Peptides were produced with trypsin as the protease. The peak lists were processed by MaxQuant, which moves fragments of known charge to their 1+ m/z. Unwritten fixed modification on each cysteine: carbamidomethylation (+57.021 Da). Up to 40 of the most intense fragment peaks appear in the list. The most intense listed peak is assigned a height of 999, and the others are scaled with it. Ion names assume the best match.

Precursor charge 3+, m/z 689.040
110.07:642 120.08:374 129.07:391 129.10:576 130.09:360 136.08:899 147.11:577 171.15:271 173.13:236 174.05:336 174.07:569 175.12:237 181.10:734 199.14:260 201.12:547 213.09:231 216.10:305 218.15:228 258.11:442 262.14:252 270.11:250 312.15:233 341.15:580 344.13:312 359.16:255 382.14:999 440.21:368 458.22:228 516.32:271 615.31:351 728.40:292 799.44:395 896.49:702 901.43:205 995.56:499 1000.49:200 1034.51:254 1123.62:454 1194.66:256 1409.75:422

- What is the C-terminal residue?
  K, that is, lysine.

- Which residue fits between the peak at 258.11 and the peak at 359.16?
  The distance between the peaks is 101.05, which fits the residue mass of threonine (T), 101.05.

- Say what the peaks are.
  {"147.11": "y1", "218.15": "y2", "516.32": "y5", "896.49": "y9", "995.56": "y10", "1123.62": "y12", "1194.66": "y13", "1409.75": "y16", "129.07": "b2", "258.11": "b3", "359.16": "b4", "458.22": "b5", "129.10": "y1-H2O", "130.09": "y1-NH3", "201.12": "y2-NH3", "341.15": "b4-H2O", "440.21": "b5-H2O", "171.15": "internal VV-CO", "199.14": "internal VV", "216.10": "internal SGA", "110.07": "imm. H"}

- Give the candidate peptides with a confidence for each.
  {"AGETVVVSGAAGAVGSHVGQIAK": 0.99}